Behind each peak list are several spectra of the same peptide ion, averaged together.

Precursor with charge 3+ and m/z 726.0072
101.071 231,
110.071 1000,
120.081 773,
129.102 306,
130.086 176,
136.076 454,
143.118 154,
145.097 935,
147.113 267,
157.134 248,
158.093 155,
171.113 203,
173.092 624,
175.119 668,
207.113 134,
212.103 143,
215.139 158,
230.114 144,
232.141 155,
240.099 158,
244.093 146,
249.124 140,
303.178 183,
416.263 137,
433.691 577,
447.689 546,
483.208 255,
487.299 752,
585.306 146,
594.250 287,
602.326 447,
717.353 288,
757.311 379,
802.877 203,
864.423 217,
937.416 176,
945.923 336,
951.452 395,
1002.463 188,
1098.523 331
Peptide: TALGNDYHALFSFDDALAGR + a sodium ion in place of a proton (+21.982 Da) (site open)
Conf.: very high, 99%
From protein: Peptidase B (pepB, P37095)
Taxon: Escherichia coli
Peak assignments: 110.071 immonium H; 145.097 a(2); 120.081 immonium F; 487.299 y(5); 175.119 y(1); 173.092 b(2); 447.689 b(8) 2+; 136.076 immonium Y; 602.326 y(6); 951.452 y(9); 757.311 b(7); 945.923 y(17) 2+; 1098.523 y(10); 717.353 y(7); 594.250 b(6); 483.208 b(9) 2+; 864.423 y(8); 171.113 LG internal; 1002.463 y(18) 2+; 303.178 y(3); 937.416 b(17) 2+; 158.093 y(1)-NH3; 232.141 y(2); 143.118 LG-CO internal; 416.263 y(4)

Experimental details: Sample origin: Escherichia coli. These are HCD spectra.